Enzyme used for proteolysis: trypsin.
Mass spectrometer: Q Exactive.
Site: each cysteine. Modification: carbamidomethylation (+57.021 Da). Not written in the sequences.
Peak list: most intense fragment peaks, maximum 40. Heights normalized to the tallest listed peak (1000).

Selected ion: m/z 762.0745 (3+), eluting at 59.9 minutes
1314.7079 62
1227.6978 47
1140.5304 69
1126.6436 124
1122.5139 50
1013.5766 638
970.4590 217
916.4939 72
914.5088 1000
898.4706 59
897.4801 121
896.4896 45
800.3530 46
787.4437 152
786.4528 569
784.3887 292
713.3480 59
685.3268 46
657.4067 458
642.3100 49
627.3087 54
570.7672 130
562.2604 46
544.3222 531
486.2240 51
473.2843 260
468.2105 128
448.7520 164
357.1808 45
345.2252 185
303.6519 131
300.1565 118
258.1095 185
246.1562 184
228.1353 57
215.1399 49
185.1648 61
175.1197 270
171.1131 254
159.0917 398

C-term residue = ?
Arginine, R.

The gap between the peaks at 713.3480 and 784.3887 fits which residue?
The step is 71.0407; alanine (A) has residue mass 71.0371 and matches it.

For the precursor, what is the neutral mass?
2283.202 Da. Working: subtract the proton mass 1.00728 from the m/z, then multiply by 3.

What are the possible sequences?
1) VAEGGDIAAWSTLVQELAQVAR [99%]

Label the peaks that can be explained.
| m/z | ion |
|---|---|
| 159.0917 | W immonium |
| 171.1131 | b2 |
| 175.1197 | y1 |
| 215.1399 | int(TL) |
| 228.1353 | int(VQ) |
| 246.1562 | y2 |
| 258.1095 | int(QE) |
| 300.1565 | b3 |
| 345.2252 | y3 |
| 357.1808 | b4 |
| 448.7520 | y8-18^2 |
| 473.2843 | y4 |
| 544.3222 | y5 |
| 642.3100 | b7 |
| 657.4067 | y6 |
| 713.3480 | b8 |
| 784.3887 | b9 |
| 786.4528 | y7 |
| 896.4896 | y8-18 |
| 897.4801 | y8-17 |
| 914.5088 | y8 |
| 970.4590 | b10 |
| 1013.5766 | y9 |
| 1140.5304 | b12-18 |
| 1227.6978 | y11 |